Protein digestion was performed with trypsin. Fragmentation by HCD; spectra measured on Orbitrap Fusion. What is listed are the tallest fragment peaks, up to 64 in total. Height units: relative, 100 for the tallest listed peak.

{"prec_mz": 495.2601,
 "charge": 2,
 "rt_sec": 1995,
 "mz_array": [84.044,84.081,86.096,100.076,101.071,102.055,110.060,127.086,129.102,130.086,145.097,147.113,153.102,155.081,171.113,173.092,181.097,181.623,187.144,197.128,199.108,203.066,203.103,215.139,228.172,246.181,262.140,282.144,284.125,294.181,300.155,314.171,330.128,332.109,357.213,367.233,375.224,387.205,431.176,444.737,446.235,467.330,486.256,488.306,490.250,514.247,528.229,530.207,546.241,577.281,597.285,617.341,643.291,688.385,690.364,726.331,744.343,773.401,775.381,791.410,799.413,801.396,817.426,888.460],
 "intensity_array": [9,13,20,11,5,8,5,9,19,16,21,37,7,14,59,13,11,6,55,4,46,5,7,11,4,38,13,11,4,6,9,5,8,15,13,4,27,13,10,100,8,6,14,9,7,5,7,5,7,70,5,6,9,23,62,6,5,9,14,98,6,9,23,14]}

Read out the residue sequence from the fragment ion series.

For the precursor at m/z 495.2601 in charge state 2+, the neutral mass is 988.506 Da.

y ladder as read from the C-terminus, with water plus a proton (19.018) as the base:
y1 147.113: +128.095 = K
y2 262.140: +115.027 = D
y3 375.224: +113.084 = L/I
y4 488.306: +113.082 = L/I
y5 617.341: +129.035 = E
y6 688.385: +71.044 = A
y7 817.426: +129.041 = E
Step from the final y ion to the whole peptide (MH+): 172.09 = a gap that may be A + T (this step gives no order)

These singly charged ions give only part of the sequence: <gap 172.09>EAELLDK. Any L could be I.

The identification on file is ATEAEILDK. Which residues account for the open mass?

The gap of 172.09 is AT, calculated 172.085.
Calculated mass 988.508 Da; observed 988.506 Da.

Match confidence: 99%
Peak labels: 147.113 y_1+; 375.224 y_3+; 817.426 y_7+; 688.385 y_6+; 145.097 a_2+; 86.096 immonium L/I; 129.102 y_1-H2O+; 130.086 y_1-NH3+; 486.256 precursor-H2O++; 155.081 b_2-H2O+; 173.092 b_2+; 84.081 immonium K-NH3; 357.213 y_3-H2O+; 262.140 y_2+; 431.176 internal TEAE; 488.306 y_4+; 84.044 immonium E-H2O; 102.055 immonium E; 330.128 internal EAE; 799.413 y_7-H2O+; 617.341 y_5+; 314.171 internal AEI; 597.285 b_6-H2O+; 284.125 b_3-H2O+